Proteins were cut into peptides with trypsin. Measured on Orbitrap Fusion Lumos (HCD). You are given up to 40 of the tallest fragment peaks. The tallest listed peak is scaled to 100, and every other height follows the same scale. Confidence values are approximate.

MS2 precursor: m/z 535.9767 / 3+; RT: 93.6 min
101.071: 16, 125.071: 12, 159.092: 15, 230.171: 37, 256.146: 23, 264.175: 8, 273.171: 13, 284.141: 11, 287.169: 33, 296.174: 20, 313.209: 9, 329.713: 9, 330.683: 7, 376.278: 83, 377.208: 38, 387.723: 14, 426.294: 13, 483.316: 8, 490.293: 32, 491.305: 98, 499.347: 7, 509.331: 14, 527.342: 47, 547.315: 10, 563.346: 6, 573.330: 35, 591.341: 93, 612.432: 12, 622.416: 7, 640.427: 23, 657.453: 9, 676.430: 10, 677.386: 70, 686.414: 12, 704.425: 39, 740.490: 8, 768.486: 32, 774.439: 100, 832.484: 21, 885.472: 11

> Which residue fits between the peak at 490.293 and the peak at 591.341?
The residue matching the gap of 101.048 is threonine (T), residue mass 101.048.

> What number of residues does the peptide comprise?
Length: 9 residues.

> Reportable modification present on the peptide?
Yes: a TMT 6/10/11-plex tag on the N-terminus, oxidation on M1 and a TMT 6/10/11-plex tag on K9.

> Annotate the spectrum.
376.278 y1+ +K[TMT6plex]; 491.305 y2+ +D; 677.386 y3+ +W; 774.439 y4+ +P; 387.723 y4++; 377.208 b1+ +[TMT6plex]-M[Oxidation]; 490.293 b2+ +L; 591.341 b3+ +T; 704.425 b4+ +I; 832.484 b5+ +Q; 330.683 y3-NH3++; 885.472 y5-NH3+; 426.294 b2-CH4SO+; 527.342 b3-CH4SO+; 573.330 b3-H2O+; 640.427 b4-CH4SO+; 686.414 b4-H2O+; 768.486 b5-CH4SO+; 563.346 a3+; 676.430 a4+; 256.146 int. PW-CO; 284.141 int. PW; 101.071 immonium Q; 159.092 immonium W; 230.171 whole tag

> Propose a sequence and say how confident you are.
1. [TMT6plex]-M[Oxidation]LTIQPWDK[TMT6plex] | 99%

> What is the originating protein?
Ribosome-recycling factor (frr, B8FRG2), residues 64 to 72.

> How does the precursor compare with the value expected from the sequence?
The theoretical value, m/z 535.9740, yields a relative error of +5.0 ppm.

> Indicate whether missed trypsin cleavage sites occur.
No site was missed.

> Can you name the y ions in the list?
y1, y2, y3 and y4.